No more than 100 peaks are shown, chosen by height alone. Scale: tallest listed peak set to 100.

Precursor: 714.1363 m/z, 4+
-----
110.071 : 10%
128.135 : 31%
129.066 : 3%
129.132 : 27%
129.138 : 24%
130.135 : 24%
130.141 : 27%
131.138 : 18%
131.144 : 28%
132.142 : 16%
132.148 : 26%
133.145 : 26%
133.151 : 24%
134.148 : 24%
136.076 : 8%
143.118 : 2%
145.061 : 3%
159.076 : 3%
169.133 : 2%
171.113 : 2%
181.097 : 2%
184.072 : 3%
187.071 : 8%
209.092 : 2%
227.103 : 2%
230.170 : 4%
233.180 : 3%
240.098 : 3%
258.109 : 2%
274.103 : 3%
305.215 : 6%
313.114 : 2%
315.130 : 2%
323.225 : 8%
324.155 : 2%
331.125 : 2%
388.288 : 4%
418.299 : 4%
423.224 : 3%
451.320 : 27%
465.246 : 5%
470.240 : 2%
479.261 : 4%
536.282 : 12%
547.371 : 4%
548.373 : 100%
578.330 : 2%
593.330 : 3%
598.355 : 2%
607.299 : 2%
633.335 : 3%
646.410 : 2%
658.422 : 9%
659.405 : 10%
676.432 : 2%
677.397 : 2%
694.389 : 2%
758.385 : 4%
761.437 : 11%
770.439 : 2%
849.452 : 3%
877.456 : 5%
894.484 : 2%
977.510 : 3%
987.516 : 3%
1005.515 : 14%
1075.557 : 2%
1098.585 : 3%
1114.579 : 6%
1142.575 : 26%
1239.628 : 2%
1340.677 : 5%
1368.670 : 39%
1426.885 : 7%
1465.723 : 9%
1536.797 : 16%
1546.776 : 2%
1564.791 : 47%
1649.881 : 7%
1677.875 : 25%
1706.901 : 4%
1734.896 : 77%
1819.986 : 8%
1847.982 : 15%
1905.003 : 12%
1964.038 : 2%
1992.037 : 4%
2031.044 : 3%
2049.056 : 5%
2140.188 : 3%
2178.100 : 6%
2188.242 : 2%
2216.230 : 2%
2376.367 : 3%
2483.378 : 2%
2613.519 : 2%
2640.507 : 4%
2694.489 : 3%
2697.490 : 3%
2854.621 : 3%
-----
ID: [TMTpro]-C[Carbamidomethyl]APPFQHPEPVLGLGSGEQPK[TMTpro]
How sure: very high
Bonds covered: 19 of 20; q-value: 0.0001; Measured neutral mass: 2852.516 Da; Residues the ladder does not order: P4-F5
Annotation:
| m/z | ion |
|---|---|
| 110.071 | immonium H |
| 128.135 | reporter |
| 129.132 | reporter |
| 129.138 | reporter |
| 130.135 | reporter |
| 130.141 | reporter |
| 131.138 | reporter |
| 131.144 | reporter |
| 132.142 | reporter |
| 132.148 | reporter |
| 133.145 | reporter |
| 133.151 | reporter |
| 134.148 | reporter |
| 143.118 | int. LG-CO |
| 145.061 | int. GS |
| 159.076 | int. GE-CO |
| 171.113 | int. LG |
| 187.071 | int. GE |
| 209.092 | int. PE-H2O |
| 227.103 | int. PE |
| 240.098 | int. EQ-H2O |
| 258.109 | int. EQ |
| 274.103 | int. SGE |
| 305.215 | cleaved tag |
| 315.130 | int. GEQ |
| 324.155 | int. PEP |
| 331.125 | int. GSGE |
| 423.224 | int. PEPV |
| 451.320 | y1 |
| 465.246 | b1 |
| 470.240 | int. PPFQ |
| 536.282 | b2 |
| 548.373 | y2 |
| 593.330 | int. PEPVLG |
| 607.299 | int. PPFQH |
| 633.335 | b3 |
| 658.422 | y3-H2O |
| 659.405 | y3-NH3 |
| 676.432 | y3 |
| 877.456 | b5 |
| 1005.515 | b6 |
| 1114.579 | a7 |
| 1142.575 | b7 |
| 1239.628 | b8 |
| 1340.677 | a9 |
| 1368.670 | b9 |
| 1465.723 | b10 |
| 1536.797 | a11 |
| 1546.776 | b11-H2O |
| 1564.791 | b11 |
| 1649.881 | a12 |
| 1677.875 | b12 |
| 1706.901 | a13 |
| 1734.896 | b13 |
| 1819.986 | a14 |
| 1847.982 | b14 |
| 1905.003 | b15 |
| 1964.038 | a16 |
| 1992.037 | b16 |
| 2031.044 | b17-H2O |
| 2049.056 | b17 |
| 2178.100 | b18 |

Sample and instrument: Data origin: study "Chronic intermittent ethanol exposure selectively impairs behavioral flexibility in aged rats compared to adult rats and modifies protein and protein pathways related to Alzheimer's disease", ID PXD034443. Sample organism: Rattus norvegicus. Experimental condition: material: hippocampus; time: aged (70 weeks old at start); tmt mix: ethanol gavage and water gavage rats; fraction: 3. The peptides come from proteins digested with trypsin. Acquisition was done on Q Exactive HF.